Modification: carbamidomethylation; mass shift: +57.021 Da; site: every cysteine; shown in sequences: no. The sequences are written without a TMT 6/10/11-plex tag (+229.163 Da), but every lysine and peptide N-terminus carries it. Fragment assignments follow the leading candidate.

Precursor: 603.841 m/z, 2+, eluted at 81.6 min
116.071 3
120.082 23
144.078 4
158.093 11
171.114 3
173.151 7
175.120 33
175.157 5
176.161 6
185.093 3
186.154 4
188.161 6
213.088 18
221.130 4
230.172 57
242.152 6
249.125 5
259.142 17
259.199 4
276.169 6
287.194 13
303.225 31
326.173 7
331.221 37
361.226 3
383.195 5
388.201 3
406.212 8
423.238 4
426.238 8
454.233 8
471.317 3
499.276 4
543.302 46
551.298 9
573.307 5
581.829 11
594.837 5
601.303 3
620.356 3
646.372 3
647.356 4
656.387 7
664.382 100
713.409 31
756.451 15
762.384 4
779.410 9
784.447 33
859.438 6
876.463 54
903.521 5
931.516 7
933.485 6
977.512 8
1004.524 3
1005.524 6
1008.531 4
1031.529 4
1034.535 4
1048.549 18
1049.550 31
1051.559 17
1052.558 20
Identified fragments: 175.120 = y1, 276.169 = y2, 423.238 = y3, 551.298 = y5, 664.382 = y6, 779.410 = y7, 876.463 = y8, 331.221 = b1, 543.302 = b3, 656.387 = b4, 713.409 = b5, 784.447 = b6, 931.516 = b7, 158.093 = y1-NH3, 259.142 = y2-NH3, 406.212 = y3-NH3, 646.372 = y6-H2O, 647.356 = y6-NH3, 762.384 = y7-NH3, 859.438 = y8-NH3, 303.225 = a1, 756.451 = a6, 903.521 = a7, 594.837 = prec-H2O++, 171.114 = internal LG, 185.093 = internal PD-CO, 213.088 = internal PD, 221.130 = internal FT-CO, 242.152 = internal LGA, 249.125 = internal FT, 326.173 = internal PDL, 383.195 = internal PDLG, 454.233 = internal PDLGA, 601.303 = internal PDLGAF, 120.082 = Imm-F, 230.172 = intact tag
Ranking:
1. TPDLGAFTR: 0.99
Mods: only the fixed ones | Explained intensity: 75% | Backbone bonds with an ion: 8 of 8 | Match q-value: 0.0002 | Protein match: Bifunctional protein FolD 2 (folD2, Q24UZ7) | Protein positions: 191-199 | Protein's organism: Desulfitobacterium hafniense | Observed mass: 1205.667 Da

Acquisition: Source organism: Desulfitobacterium hafniense DCB-2. Conditions of this sample: strain: DCB-2; material: cells; extract: OFF-Gel peptide fraction; fraction: 07. The proteins were cleaved with trypsin. These are HCD spectra acquired on Orbitrap Fusion Lumos.